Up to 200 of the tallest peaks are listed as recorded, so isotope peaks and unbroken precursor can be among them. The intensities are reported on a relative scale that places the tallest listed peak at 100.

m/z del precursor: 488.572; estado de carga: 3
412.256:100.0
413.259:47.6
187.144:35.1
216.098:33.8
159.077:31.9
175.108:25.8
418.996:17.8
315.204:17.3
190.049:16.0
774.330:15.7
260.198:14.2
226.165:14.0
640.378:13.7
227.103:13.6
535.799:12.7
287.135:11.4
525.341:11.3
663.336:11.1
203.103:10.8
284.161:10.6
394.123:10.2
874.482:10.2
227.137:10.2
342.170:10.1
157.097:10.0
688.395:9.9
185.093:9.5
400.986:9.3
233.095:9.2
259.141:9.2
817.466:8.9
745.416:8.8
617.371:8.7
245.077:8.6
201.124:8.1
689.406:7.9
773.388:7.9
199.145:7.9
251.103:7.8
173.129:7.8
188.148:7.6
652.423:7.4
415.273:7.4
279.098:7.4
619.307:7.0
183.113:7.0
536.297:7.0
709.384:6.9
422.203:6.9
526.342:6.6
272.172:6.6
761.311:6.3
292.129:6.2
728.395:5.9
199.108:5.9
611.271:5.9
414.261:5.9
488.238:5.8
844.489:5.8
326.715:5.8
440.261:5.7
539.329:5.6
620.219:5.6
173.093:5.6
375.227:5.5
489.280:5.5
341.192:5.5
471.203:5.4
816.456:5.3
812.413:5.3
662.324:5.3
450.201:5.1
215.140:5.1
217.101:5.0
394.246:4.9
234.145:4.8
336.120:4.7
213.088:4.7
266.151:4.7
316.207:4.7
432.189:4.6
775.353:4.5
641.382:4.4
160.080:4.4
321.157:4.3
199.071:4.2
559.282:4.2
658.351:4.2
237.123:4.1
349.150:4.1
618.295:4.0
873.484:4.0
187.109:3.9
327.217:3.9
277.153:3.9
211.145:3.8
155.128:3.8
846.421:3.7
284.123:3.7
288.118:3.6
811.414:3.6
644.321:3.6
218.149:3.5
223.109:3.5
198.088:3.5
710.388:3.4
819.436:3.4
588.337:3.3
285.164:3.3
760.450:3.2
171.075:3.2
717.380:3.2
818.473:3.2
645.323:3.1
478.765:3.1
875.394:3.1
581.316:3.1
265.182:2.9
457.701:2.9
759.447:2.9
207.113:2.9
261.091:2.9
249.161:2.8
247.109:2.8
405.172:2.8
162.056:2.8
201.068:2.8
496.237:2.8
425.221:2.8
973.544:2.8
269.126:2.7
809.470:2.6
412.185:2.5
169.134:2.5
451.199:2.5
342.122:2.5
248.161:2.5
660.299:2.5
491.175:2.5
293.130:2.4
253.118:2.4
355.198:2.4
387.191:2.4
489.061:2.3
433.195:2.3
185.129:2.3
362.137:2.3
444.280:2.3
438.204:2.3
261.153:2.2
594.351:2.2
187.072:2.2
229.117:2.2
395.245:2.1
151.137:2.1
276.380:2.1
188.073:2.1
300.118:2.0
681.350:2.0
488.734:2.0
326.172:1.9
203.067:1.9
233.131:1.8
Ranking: {"YDDPEVQK[+114.0429]DIK": "90%"}
Mods: a diglycine remnant of ubiquitin on K8
Cleavages seen: 8 of 10
Protein: Stress-70 protein, mitochondrial (HSPA9, P38646)
Location: 128-138
Organism: Homo sapiens
Measured neutral mass: 1462.694 Da
Assignments:
251.103 → a2+
260.198 → y2+
261.091 → b2-H2O+
279.098 → b2+
375.227 → y3+
394.123 → b3+
478.765 → y7-NH3++
491.175 → b4+
535.799 → y8++
536.297 → y8++ isotope
617.371 → y4+
620.219 → b5+
728.395 → y5-NH3+
745.416 → y5+
844.489 → y6+
973.544 → y7+
Apparently also in the isolation window: TGGAYIPPAK/2 at m/z 487.77, with b2+ 159.077, b3+ 216.098, y2+ 218.149, b4+ 287.135, y3+ 315.204, y4+ 412.256, b5+ 450.201, y5+ 525.341, y7+ 759.447, y9+ 873.484

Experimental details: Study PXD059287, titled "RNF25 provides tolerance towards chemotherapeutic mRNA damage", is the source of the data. Material from Homo sapiens was analysed. Sample conditions: strain: HAP1; material: cells; dose: 5 µM; time: 4 hours; extract: diGly (ubiquitin remnant) peptide enrichment. Enzymatic digestion was performed using trypsin. Tandem mass spectra were obtained on Q Exactive Plus by means of HCD fragmentation.